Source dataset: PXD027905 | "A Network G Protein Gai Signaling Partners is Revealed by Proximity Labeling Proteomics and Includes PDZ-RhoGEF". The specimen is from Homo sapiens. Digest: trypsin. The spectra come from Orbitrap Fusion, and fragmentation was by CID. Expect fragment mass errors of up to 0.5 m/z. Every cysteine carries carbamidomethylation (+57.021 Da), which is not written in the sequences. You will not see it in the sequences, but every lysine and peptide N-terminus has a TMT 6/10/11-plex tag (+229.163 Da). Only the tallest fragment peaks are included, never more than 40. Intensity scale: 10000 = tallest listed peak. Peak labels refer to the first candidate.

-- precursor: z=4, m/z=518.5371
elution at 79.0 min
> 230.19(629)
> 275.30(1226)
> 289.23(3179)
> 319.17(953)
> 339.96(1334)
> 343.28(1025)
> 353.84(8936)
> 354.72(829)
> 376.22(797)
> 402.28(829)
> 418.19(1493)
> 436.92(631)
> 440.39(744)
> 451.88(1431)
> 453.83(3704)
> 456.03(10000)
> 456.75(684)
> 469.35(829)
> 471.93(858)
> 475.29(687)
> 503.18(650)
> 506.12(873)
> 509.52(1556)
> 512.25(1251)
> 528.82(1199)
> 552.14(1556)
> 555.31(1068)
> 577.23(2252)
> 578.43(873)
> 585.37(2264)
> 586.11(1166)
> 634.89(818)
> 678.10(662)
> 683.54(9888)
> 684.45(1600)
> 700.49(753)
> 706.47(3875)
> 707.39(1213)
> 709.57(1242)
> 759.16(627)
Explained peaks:
y3 +GSR	319.17
y4 +V	418.19
y5 +H	555.31
y9^2+	471.93
y10^2+ +N	528.82
y11^2+ +I	585.37
y12^2+ +V	634.89
y13^2+ +P	683.54
y13^3+	456.03
b1 +I	343.28
b2 +P	440.39
b3^2+ +H	289.23
b4 +E	706.47
b4^2+	353.84
b5^2+ +P	402.28
b6^2+ +V	451.88
b11^2+	709.57
b12^2+ +V	759.16
b11-H2O^2+	700.49
y16^3+ or b3	577.23
b4 iso1	707.39
Best candidate: IPHEPVINSSNVHVGSR
Assignment confidence: high, 99%
Monoisotopic mass: 2070.1173 Da; Intensity explained: 72%; Cleavages seen: 12 of 16; Taxon: Homo sapiens; Residues the ladder does not order: S9-N11, G15-R17